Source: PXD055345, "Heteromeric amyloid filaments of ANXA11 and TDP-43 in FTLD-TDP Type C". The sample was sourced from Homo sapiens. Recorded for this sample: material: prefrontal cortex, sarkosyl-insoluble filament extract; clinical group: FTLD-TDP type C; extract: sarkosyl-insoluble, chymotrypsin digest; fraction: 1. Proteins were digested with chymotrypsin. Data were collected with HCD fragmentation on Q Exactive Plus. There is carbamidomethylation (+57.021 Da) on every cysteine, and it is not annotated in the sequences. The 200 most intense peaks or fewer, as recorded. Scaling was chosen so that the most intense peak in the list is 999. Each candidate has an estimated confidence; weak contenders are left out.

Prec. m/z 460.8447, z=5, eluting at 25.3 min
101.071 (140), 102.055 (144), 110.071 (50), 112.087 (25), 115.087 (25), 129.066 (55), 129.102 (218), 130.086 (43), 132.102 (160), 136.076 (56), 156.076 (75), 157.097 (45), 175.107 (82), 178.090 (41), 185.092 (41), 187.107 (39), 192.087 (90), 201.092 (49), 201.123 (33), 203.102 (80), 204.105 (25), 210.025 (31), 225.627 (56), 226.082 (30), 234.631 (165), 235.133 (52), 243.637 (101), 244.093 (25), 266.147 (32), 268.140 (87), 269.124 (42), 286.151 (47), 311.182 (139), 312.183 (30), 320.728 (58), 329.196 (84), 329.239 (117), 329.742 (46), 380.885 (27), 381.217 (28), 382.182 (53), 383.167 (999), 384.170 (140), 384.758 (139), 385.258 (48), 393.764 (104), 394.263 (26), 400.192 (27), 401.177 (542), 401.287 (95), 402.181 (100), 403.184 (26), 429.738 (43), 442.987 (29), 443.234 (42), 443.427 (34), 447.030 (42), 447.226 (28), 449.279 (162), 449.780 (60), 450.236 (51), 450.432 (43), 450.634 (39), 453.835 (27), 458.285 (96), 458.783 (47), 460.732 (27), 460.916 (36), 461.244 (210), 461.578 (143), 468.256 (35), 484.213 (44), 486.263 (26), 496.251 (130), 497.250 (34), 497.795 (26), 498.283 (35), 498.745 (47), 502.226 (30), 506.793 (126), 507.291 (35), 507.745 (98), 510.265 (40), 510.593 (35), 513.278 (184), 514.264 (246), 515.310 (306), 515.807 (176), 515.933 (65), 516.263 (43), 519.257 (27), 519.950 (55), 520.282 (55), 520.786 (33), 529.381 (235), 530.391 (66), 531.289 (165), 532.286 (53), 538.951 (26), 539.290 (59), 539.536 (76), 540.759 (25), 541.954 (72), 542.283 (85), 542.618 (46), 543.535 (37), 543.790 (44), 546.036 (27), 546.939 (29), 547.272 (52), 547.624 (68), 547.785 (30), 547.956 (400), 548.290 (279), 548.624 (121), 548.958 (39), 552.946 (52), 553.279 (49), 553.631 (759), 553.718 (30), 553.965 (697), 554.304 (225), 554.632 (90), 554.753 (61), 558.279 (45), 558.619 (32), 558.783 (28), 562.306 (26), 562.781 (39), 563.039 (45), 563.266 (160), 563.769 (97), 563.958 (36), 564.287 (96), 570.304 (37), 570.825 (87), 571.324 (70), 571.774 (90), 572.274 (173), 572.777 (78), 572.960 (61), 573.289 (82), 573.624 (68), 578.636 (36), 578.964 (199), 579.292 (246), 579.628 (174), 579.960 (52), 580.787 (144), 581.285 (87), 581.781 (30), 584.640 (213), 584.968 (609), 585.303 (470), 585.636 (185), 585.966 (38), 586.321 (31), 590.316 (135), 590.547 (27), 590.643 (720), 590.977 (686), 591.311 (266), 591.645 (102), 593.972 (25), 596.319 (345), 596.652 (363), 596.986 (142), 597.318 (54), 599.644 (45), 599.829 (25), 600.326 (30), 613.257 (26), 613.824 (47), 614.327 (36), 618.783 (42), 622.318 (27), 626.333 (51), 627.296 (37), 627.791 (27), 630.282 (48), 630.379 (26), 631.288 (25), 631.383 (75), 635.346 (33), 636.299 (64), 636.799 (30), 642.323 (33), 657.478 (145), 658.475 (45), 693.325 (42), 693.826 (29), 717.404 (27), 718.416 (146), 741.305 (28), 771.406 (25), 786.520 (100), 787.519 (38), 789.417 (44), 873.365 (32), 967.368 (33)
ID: ERDLQTRDEQNEEKKRLL
Probability: 99%
Molecular formula: C94H162N32O35
Intensity explained: 46%
Backbone bonds with an ion: 15 of 17
Protein's organism: Homo sapiens
Explained peaks: 132.102 = y1, 401.287 = y3, 529.381 = y4, 657.478 = y5, 329.239 = y5++, 786.520 = y6, 393.764 = y6++, 458.285 = y7++, 515.310 = y8++, 519.950 = y12+++, 553.631 = y13+++, 596.319 = y14+++, 286.151 = b2, 401.177 = b3, 201.092 = b3++, 514.264 = b4, 642.323 = b5, 450.236 = b7++, 507.745 = b8++, 572.274 = b9++, 636.299 = b10++, 693.325 = b11++, 320.728 = y5-NH3++, 384.758 = y6-H2O++, 449.279 = y7-H2O++, 506.793 = y8-NH3++, 570.825 = y9-NH3++, 635.346 = y10-NH3++, 268.140 = b2-H2O, 269.124 = b2-NH3, 383.167 = b3-H2O, 192.087 = b3-H2O++, 496.251 = b4-H2O, 498.745 = b8-H2O++, 563.266 = b9-H2O++, 627.296 = b10-H2O++, 102.055 = a1, 614.327 = a5, 226.082 = internal-NE-H2O, 244.093 = internal-NE, 502.226 = internal-TRDE, 513.278 = internal-RDLQ, 101.071 = imm. Q, 112.087 = imm. R-NH3, 329.742 = y5++ isotope, 384.170 = b3-H2O isotope, 385.258 = y6-H2O++ isotope, 394.263 = y6++ isotope, 402.181 = b3 isotope, 403.184 = b3 2nd isotope, 449.780 = y7-H2O++ isotope, 458.783 = y7++ isotope, 497.250 = b4-H2O isotope, 507.291 = y8-NH3++ isotope, 515.807 = y8++ isotope, 520.282 = y12+++ isotope, 553.965 = y13+++ isotope, 554.304 = y13+++ 2nd isotope, 563.769 = b9-H2O++ isotope, 571.324 = y9-NH3++ isotope, 572.777 = b9++ isotope, 596.652 = y14+++ isotope, 596.986 = y14+++ 2nd isotope, 597.318 = y14+++ 3rd isotope, 636.799 = b10++ isotope, 658.475 = y5 isotope, 693.826 = b11++ isotope, 787.519 = y6 isotope